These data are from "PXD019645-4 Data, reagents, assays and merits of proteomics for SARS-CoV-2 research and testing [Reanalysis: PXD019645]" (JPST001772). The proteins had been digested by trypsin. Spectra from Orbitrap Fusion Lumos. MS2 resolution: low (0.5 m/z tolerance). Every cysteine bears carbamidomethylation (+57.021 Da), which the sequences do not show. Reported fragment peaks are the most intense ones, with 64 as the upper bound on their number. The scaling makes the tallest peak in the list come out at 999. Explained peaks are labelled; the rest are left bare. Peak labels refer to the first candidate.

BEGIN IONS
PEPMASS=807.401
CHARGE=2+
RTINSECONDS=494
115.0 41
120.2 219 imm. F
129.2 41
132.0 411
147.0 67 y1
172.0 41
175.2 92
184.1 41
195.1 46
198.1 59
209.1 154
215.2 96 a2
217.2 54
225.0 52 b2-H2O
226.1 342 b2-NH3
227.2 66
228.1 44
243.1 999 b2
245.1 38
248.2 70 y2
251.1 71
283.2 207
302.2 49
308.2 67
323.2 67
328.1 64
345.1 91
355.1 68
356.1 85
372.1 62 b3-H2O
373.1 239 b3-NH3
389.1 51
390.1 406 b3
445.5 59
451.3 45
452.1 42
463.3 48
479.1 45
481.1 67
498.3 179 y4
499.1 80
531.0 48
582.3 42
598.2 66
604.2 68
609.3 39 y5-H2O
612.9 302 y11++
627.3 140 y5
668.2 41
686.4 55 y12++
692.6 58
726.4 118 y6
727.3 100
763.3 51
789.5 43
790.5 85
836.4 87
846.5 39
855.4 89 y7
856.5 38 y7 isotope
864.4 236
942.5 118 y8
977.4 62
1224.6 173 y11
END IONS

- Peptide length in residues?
  The peptide is 14 residues long.

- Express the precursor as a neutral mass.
  In daltons, 1612.787, from (m/z − 1.00728) × 2.

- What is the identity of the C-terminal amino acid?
  Lysine (K).

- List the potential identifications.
  NQFPGQSEVEHLTK
Match confidence: 99%

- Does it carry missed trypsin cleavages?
  Zero missed sites.

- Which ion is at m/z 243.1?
  The ion at m/z 243.1 is b2, corresponding to the first 2 residues (NQ), charge 1+.